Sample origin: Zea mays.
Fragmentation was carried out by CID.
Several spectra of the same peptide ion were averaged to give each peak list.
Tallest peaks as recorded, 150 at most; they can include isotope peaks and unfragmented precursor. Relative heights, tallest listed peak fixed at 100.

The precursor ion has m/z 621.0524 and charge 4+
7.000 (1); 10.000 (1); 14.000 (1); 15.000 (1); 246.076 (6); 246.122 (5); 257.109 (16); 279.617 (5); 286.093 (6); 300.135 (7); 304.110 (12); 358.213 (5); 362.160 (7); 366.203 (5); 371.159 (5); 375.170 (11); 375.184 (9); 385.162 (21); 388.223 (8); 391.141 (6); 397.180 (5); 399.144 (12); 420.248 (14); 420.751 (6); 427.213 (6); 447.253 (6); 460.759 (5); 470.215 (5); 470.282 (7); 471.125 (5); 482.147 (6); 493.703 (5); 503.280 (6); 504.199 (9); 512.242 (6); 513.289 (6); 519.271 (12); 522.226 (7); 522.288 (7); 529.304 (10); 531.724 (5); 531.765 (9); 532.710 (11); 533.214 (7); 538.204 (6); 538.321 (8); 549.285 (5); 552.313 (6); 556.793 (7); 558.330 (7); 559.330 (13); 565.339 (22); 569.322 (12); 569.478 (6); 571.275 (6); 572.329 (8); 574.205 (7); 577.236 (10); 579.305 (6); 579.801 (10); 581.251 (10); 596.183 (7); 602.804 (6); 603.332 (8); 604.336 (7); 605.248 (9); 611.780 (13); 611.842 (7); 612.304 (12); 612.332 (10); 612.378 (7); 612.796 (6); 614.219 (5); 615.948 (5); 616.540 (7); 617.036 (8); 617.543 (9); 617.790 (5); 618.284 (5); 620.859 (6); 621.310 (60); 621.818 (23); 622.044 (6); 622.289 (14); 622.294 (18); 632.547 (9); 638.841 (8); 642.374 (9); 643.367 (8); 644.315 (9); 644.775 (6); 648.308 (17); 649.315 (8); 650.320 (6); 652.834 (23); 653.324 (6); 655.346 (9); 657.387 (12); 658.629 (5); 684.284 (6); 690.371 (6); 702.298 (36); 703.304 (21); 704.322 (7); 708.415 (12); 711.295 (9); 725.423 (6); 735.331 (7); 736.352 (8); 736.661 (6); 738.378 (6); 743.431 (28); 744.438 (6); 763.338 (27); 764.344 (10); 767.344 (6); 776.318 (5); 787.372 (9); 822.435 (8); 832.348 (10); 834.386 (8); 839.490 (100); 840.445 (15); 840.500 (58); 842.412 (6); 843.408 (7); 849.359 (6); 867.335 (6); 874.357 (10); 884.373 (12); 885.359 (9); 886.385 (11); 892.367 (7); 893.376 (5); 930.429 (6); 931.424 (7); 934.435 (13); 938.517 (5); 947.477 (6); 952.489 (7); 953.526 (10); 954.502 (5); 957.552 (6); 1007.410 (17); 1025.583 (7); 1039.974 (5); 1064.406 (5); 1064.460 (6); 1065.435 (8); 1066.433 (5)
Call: KFVDISKEDLELGDEDEDKEK - 0.99
Molecular formula: C106H169N25O43
Calculated monoisotopic mass: 2480.1806 Da
Cleavages seen: 12 of 20
Residues the ladder does not order: K1-I5, L10-E11, D18-K21
Peak identities: b3-NH3 358.21, y8^2 504.20, y4 519.27, b9^2 531.77, y9^2 532.71, y9^2 isotope 533.21, b10-H2O^2 579.31, b10-NH3^2 579.80, b5 603.33, prec-H2O^4 616.54, b11-NH3^2 644.32, y11-H2O^2 644.78, y5 648.31, y5 isotope 649.32, y5 2nd isotope 650.32, b11^2 652.83, b6 690.37, y6 763.34, y6 isotope 764.34, y14^2 832.35, y7-H2O 874.36, y7 892.37, y7 isotope 893.38, y16-NH3^2 931.42, b8 947.48, y8 1007.41, y9 1064.41